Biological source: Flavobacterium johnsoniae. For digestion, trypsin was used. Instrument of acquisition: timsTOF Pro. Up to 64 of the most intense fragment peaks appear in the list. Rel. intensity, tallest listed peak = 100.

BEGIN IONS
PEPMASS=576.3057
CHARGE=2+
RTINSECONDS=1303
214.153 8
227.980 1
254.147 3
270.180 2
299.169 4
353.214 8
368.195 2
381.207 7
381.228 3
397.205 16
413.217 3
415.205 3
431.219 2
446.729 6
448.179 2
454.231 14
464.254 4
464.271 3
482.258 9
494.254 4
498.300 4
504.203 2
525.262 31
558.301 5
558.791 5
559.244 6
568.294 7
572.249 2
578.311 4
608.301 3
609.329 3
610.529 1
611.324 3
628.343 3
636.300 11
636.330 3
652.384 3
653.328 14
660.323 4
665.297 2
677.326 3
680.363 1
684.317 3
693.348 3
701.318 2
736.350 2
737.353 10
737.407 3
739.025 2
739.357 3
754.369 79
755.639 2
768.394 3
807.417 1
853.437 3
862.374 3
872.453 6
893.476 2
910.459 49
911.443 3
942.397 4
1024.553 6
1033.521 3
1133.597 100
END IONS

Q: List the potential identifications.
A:
- QLGVTQAGYSK: 99%

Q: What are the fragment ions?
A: 214.15 a2, 270.18 int LGV, 299.17 b3, 381.21 b4-NH3, 397.21 y3, 446.73 y9-H2O++, 454.23 y4, 482.26 b5-NH3, 525.26 y5, 609.33 b6-H2O, 636.30 y6-NH3, 653.33 y6, 680.36 b7-H2O, 754.37 y7, 853.44 y8, 910.46 y9

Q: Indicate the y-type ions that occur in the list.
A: y3, y4, y5, y6, y7, y8 and y9.